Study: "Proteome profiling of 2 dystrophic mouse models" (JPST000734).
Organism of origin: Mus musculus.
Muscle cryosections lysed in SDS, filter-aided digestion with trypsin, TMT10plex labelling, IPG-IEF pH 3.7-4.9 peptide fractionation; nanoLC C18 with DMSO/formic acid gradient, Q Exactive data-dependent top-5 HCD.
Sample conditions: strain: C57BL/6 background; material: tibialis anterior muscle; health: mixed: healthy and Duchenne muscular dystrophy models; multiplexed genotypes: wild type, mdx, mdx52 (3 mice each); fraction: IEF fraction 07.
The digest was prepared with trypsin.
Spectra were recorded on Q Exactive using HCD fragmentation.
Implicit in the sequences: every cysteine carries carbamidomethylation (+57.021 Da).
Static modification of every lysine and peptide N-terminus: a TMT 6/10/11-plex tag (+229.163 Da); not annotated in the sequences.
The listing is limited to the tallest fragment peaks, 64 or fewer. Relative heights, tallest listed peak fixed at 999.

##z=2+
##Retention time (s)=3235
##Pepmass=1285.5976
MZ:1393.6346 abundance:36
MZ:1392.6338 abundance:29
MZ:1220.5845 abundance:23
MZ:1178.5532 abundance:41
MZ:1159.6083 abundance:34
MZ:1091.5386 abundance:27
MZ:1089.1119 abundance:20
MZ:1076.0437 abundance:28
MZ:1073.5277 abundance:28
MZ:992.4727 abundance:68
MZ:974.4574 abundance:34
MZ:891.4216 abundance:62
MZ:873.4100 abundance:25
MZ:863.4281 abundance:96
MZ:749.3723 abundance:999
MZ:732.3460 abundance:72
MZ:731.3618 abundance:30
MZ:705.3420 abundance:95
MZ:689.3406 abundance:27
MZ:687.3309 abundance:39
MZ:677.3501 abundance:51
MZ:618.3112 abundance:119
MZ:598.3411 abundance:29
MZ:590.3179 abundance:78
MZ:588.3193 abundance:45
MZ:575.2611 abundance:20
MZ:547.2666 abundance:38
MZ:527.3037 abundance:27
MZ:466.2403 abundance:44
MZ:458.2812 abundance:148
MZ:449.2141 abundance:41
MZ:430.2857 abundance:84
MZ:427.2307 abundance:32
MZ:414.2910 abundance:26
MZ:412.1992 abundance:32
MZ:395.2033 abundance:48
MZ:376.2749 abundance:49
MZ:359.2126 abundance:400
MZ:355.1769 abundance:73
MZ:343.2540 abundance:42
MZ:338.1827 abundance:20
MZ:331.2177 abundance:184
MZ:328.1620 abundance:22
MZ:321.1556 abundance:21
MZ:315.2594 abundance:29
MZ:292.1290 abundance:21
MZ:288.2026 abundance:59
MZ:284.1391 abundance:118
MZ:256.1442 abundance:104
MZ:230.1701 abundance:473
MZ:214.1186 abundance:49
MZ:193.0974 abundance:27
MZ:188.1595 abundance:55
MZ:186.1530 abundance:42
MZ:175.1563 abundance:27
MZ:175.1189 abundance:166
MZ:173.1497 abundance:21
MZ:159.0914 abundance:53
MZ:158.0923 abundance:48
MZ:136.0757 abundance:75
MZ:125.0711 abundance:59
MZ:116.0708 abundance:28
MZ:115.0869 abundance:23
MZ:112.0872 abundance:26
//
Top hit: EVCSWTVEGDVNTDPWAGYR 0.99
Formula: C110[13C]4H165N28[15N]O37S; Explained intensity: 84%; Bonds covered: 14 of 19; Measured neutral mass: 2569.181 Da; Stretches of unproven order: G9-D10, V11-D14, P15-W16
Explained peaks: 749.3723 is y6, 230.1701 is whole tag, 359.2126 is b1, 331.2177 is a1, 175.1189 is y1, 458.2812 is b2, 618.3112 is b3, 284.1391 is internal PW, 256.1442 is internal PW-CO, 863.4281 is a5, 705.3420 is b4, 430.2857 is a2, 590.3179 is a3, 136.0757 is Imm-Y, 355.1769 is internal PWA, 732.3460 is y6-NH3, 992.4727 is b6, 891.4216 is b5, 159.0914 is Imm-W, 677.3501 is a4, 214.1186 is internal VN, 395.2033 is y3, 158.0923 is y1-NH3, 466.2403 is y4, 449.2141 is y4-NH3, 1178.5532 is y10, 687.3309 is b4-H2O, 1393.6346 is b10 isotope, 974.4574 is b6-H2O, 412.1992 is internal PWAG, 1392.6338 is b10, 1073.5277 is b7-H2O, 1091.5386 is b7, 112.0872 is Imm-R-NH3, 873.4100 is b5-H2O, 1220.5845 is b8, 321.1556 is y2-NH3, 292.1290 is internal AGY, 575.2611 is internal PWAGY, 338.1827 is y2